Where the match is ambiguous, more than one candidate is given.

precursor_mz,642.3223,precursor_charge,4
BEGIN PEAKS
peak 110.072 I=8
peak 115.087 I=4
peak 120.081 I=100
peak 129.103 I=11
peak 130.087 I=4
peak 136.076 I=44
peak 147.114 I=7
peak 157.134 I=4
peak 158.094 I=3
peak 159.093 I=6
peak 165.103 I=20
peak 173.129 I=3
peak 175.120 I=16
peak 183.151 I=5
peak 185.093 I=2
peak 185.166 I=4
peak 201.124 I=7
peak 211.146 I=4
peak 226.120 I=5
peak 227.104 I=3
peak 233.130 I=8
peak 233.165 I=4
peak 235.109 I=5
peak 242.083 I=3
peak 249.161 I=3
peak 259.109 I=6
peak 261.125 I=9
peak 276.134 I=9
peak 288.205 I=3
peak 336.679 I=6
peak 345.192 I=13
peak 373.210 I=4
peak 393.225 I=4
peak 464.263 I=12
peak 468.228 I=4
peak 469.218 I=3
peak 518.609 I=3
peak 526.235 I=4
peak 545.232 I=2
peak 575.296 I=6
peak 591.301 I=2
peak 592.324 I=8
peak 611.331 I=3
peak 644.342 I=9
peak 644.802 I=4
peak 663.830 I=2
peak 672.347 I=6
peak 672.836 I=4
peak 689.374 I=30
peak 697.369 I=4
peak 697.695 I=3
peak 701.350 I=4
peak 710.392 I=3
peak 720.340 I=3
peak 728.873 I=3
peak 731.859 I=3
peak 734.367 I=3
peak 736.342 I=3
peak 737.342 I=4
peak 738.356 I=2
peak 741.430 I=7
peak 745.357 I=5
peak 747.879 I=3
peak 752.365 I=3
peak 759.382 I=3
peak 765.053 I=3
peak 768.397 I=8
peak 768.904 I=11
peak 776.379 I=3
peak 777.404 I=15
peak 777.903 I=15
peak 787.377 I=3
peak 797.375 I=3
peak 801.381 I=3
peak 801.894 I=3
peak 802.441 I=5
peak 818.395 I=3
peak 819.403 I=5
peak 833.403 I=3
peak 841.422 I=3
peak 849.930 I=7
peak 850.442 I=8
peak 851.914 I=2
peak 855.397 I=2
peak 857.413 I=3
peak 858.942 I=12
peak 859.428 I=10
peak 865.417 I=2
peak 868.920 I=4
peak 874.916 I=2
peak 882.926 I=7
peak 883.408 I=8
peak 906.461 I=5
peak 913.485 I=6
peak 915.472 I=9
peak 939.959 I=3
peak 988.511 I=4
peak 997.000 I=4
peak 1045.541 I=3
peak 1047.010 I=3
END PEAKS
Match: FQGGSPYIYPLYGLGELPQAFAR, carrying a sodium ion in place of a proton (+21.982 Da) at an undetermined site
Estimated confidence: 90%
Fragment matches: 175.120: y1; 393.225: y3; 464.263: y4; 592.324: y5; 689.374: y6; 345.192: y6++; 802.441: y7; 672.347: y12++; 728.873: y13++; 777.404: y14++; 858.942: y15++; 915.472: y16++; 997.000: y17++; 1045.541: y18++; 276.134: b2; 158.094: y1-NH3; 575.296: y5-NH3; 336.679: y6-NH3++; 663.830: y12-NH3++; 768.397: y14-H2O++; 768.904: y14-NH3++; 849.930: y15-H2O++; 850.442: y15-NH3++; 906.461: y16-H2O++; 988.511: y17-NH3++; 259.109: b2-NH3; 183.151: int. PL-CO; 185.093: int. SP; 211.146: int. PL; 226.120: int. PQ; 233.130: int. PY-CO; 261.125: int. PY; 120.081: imm. F; 136.076: imm. Y; 777.903: y14++ iso1

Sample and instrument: Digestion of the proteins employed trypsin. The technique used to fragment the peptides was HCD.